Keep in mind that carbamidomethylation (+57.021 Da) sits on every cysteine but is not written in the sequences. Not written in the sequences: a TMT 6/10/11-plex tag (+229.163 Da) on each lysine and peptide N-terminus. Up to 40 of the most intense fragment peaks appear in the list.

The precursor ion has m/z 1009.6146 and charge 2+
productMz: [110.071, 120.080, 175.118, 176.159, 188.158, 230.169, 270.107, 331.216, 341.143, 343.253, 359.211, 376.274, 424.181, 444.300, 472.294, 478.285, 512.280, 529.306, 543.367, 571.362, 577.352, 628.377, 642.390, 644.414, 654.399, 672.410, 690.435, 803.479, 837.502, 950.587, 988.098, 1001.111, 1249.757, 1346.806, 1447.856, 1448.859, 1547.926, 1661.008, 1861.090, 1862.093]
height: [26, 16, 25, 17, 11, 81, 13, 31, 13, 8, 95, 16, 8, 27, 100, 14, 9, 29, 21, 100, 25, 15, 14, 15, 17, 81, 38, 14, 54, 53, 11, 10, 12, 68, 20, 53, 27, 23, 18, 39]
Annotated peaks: 175.12 [y1 +R] | 529.31 [y5] | 642.39 [y6 +L] | 1249.76 [y12] | 1346.81 [y13 +P] | 1447.86 [y14 +T] | 359.21 [b1 +E] | 472.29 [b2 +L] | 571.36 [b3 +V] | 672.41 [b4 +T] | 512.28 [y5-NH3] | 654.40 [b4-H2O] | 331.22 [a1] | 444.30 [a2] | 543.37 [a3] | 644.41 [a4] | 230.17 [cleaved tag]
Potential peptides:
* ELVTPPLNGLILPGVTR: confident, 99%
Formula: C90[13C]4H161N22[15N]O25; Precursor mass error: +0.4 ppm; Matched intensity: 59%; From protein: Branched-chain-amino-acid aminotransferase (v1g246094, A7SLW1); Residues: 293-309; Protein's organism: Nematostella vectensis; Observed mass: 2017.215 Da; Residues the ladder does not order: P6-I11, P13-T16

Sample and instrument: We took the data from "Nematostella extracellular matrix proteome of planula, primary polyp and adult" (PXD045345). Organism(s): Nematostella vectensis. Sample conditions: material: decellularized mesoglea (extracellular matrix). Enzyme used for proteolysis: trypsin. Acquisition was done on Q Exactive.